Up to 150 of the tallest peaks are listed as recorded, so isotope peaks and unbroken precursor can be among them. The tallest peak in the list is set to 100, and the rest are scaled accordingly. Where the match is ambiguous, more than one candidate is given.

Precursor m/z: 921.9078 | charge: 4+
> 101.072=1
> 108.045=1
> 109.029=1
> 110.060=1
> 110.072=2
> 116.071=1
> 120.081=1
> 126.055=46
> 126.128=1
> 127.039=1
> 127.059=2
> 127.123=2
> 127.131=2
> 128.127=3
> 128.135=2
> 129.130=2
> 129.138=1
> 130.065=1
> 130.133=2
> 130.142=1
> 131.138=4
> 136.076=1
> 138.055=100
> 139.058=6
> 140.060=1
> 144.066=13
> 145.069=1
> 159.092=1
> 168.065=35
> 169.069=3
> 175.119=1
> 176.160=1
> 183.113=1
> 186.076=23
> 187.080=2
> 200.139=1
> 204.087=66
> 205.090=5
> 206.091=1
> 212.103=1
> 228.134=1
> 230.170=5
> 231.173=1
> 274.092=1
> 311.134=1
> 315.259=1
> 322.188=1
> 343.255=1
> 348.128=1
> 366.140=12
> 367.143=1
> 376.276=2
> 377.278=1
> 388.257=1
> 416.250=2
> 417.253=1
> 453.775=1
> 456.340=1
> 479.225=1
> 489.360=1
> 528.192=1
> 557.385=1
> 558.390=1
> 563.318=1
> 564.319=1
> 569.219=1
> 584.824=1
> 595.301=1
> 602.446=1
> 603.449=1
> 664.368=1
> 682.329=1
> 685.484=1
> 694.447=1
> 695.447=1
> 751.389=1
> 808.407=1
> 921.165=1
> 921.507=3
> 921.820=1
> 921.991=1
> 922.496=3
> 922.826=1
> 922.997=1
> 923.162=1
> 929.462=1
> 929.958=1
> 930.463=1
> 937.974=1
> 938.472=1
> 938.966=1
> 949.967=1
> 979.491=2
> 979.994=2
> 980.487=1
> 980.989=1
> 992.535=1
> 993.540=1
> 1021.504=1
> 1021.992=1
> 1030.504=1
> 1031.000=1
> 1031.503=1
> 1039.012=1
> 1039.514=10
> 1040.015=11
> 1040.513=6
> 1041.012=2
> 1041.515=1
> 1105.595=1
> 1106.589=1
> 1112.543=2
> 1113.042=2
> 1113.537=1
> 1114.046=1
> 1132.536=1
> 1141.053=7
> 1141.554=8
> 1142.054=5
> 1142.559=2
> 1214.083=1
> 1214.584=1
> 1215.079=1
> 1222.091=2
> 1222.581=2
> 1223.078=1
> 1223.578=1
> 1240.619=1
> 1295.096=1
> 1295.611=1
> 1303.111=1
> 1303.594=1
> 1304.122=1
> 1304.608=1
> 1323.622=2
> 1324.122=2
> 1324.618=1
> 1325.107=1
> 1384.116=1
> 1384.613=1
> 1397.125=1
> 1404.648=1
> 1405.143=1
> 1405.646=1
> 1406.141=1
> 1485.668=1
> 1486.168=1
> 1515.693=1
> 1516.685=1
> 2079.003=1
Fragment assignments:
  175.12 y1
  416.25 b1
  563.32 b2
  664.37 b3
  138.06 ox HexNAc fragment
  144.07 ox HexNAc fragment
  168.07 ox HexNAc-2H2O
  186.08 ox HexNAc-H2O
  204.09 ox HexNAc
  366.14 ox HexHexNAc
  1039.51 Y1++
  1112.54 Y1+Fuc++
  1141.05 Y2++
  1214.08 Y2+Fuc++
  1222.09 Y3++
  230.17 tag ion
  126.13 tag reporter
  127.12 tag reporter
  127.13 tag reporter
  128.13 tag reporter
  128.14 tag reporter
  129.13 tag reporter
  129.14 tag reporter
  130.13 tag reporter
  130.14 tag reporter
  131.14 tag reporter
  139.06 ox HexNAc fragment 13C
  140.06 ox HexNAc fragment 13C2
  145.07 ox HexNAc fragment 13C
  169.07 ox HexNAc-2H2O 13C
  187.08 ox HexNAc-H2O 13C
  205.09 ox HexNAc 13C
  206.09 ox HexNAc 13C2
  231.17 tag ion 13C
  367.14 ox HexHexNAc 13C
  417.25 b1 13C
  564.32 b2 13C
  1040.02 Y1++ 13C
  1040.51 Y1++ 13C2
  1041.01 Y1++ 13C3
  1113.04 Y1+Fuc++ 13C
  1113.54 Y1+Fuc++ 13C2
  1114.05 Y1+Fuc++ 13C3
  1141.55 Y2++ 13C
  1142.05 Y2++ 13C2
  1142.56 Y2++ 13C3
  1214.58 Y2+Fuc++ 13C
  1215.08 Y2+Fuc++ 13C2
Peptide: (+229.16)-WFTSGLASN(+1809.67)SSWFR
Match probability: 0.90
Formula: C155[13C]4H239N26[15N]O72
Precursor error: +1.2 ppm
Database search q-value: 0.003
Neutral mass: 3683.602 Da

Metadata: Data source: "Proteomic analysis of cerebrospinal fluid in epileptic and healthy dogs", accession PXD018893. Source species: Canis lupus familiaris. Conditions of this sample: material: cerebrospinal fluid. Enzyme: trypsin. Acquisition instrument: Q Exactive Plus.